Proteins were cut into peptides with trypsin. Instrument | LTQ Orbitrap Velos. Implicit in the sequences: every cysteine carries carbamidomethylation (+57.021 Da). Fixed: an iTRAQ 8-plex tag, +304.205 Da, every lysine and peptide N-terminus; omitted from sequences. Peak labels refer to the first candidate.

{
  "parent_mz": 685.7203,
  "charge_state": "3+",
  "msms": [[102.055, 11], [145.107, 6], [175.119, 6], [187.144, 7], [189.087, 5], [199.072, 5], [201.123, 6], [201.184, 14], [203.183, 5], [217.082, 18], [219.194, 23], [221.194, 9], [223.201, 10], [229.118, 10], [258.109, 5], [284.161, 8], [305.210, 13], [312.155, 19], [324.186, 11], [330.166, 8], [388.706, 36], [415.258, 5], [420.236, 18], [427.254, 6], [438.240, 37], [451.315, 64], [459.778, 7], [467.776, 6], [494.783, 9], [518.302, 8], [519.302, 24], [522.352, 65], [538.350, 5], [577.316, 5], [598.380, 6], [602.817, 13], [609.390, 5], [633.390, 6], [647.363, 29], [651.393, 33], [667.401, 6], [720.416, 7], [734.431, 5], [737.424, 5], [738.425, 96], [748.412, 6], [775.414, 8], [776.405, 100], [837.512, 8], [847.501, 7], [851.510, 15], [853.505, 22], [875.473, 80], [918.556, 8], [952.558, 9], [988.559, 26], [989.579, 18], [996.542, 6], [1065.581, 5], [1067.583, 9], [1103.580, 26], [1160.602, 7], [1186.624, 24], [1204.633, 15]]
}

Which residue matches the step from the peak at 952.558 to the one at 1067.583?
The two peaks differ by 115.025; this matches aspartate (D), residue mass 115.027.

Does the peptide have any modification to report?
Negative.

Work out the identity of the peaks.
[(102.06, "imm(E)"), (189.09, "internal DT-CO"), (199.07, "internal DT-H2O"), (201.12, "internal LS"), (217.08, "internal DT"), (229.12, "internal EV"), (258.11, "internal QE"), (305.21, "intact tag"), (312.16, "internal LDT-H2O"), (330.17, "internal LDT"), (420.24, "b1"), (451.32, "y1"), (467.78, "y6-H2O++"), (519.30, "b2"), (522.35, "y2"), (633.39, "y3-H2O"), (647.36, "b3"), (651.39, "y3"), (720.42, "y4-H2O"), (738.43, "y4"), (748.41, "a4"), (776.41, "b4"), (851.51, "y5"), (875.47, "b5"), (952.56, "y6"), (988.56, "b6"), (1067.58, "y7"), (1103.58, "b7"), (1186.62, "b8-H2O"), (1204.63, "b8")]

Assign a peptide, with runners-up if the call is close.
DVQEVLDTLSEAK, probability 0.99